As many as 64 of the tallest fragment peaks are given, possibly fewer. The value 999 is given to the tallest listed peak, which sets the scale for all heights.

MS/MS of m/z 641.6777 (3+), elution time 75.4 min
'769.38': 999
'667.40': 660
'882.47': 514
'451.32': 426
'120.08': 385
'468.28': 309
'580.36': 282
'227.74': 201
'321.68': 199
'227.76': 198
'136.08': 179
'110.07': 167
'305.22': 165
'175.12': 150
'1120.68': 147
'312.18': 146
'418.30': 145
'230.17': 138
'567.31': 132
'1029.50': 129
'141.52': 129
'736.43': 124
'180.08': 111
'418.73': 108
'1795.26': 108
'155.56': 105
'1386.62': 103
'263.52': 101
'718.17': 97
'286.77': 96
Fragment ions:
ion	m/z
y1	451.32
y2	580.36
y3	667.40
b1	468.28
b3	769.38
b4	882.47
b5	1029.50
imm. Y	136.08
tag ion	305.22
Plausible peptides: {"[+304.2071]-YWDLM[+15.9949]NLSEK[+304.2071]": "99%"}
Modifications: a TMTpro tag on the N-terminus, oxidation on M5 and a TMTpro tag on K10
Formula: C75[13C]14H137N15[15N]4O25S
Mass error: +0.4 ppm
Taxon: Homo sapiens
Measured neutral mass: 1922.011 Da

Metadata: The sample analysed here came from Homo sapiens. The sample was digested using trypsin. Which fragmentation method? HCD.